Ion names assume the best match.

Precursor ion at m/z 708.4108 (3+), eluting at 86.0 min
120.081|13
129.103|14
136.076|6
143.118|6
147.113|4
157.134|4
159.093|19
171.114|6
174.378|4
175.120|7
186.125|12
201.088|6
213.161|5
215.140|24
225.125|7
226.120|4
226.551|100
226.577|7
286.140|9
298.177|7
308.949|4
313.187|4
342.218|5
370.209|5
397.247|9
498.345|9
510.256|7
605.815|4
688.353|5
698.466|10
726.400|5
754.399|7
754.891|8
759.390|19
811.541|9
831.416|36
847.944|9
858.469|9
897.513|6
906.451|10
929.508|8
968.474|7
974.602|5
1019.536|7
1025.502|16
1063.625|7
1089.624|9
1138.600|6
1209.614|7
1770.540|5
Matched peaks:
147.113 → y1
688.353 → y7
759.390 → y8
858.469 → y9
929.508 → y10
186.125 → b2
129.103 → y1-18
1063.625 → b12-18
Putative peptide: GKLGANAILGVSIAVAQAAAAEK
Confidence in the match: probable
PTMs: none | Calculated mass: 2122.2110 Da | Intensity explained: 15% | Backbone bonds with an ion: 6 of 22 | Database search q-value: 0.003 | Observed mass: 2122.211 Da | Order not fixed by the main ion series: G1-K2, L3-I13, Q17-E22

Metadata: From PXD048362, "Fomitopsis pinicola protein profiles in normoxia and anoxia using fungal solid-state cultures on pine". Species: Fomitopsis pinicola. The digest was prepared with trypsin. Instrument used: Orbitrap Exploris 480.